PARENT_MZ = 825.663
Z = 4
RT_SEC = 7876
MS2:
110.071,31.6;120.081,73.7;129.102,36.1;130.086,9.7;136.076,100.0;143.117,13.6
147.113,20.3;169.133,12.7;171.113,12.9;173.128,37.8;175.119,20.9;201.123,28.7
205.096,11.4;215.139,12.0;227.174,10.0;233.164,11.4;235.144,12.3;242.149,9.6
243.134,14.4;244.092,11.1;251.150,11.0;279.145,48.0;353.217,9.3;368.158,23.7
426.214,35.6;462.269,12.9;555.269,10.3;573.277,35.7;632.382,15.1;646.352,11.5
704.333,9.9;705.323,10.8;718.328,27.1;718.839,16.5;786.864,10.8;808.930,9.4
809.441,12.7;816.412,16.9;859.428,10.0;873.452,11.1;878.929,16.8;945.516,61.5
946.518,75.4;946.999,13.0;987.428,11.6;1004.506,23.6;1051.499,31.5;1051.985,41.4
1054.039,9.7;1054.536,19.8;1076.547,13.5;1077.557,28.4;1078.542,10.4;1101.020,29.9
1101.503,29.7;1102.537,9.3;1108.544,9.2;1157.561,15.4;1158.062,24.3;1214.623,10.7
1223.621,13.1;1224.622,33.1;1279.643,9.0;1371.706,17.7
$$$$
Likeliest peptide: LGISLEEMLLVTEDALHPEPYSREEIC[+57.0215]R [fairly confident, 90%]
Formula: C143H231N37O48S2
Theoretical neutral mass: 3298.6214 Da
Cleavages seen: 10 of 27
From protein: N-acetylgalactosamine kinase (Galk2, Q68FH4)
Protein positions: 275-302
Species: Mus musculus
Annotation: 175.119 is y1, 718.328 is y11++, 786.864 is y12++, 878.929 is y14++, 1051.499 is y17++, 1101.020 is y18++, 1157.561 is y19++, 1279.643 is y21++, 171.113 is b2, 873.452 is b8, 353.217 is b4-H2O, 143.117 is a2, 110.071 is H immonium, 136.076 is Y immonium, 1158.062 is y19++ iso1

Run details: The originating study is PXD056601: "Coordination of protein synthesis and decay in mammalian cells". The sample was taken from Mus musculus. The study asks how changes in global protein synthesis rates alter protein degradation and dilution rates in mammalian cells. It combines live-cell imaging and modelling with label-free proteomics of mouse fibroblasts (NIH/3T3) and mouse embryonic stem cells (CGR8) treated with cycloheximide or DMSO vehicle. Digestion: trypsin. Tandem mass spectra were obtained on Orbitrap Exploris 480 by means of HCD fragmentation.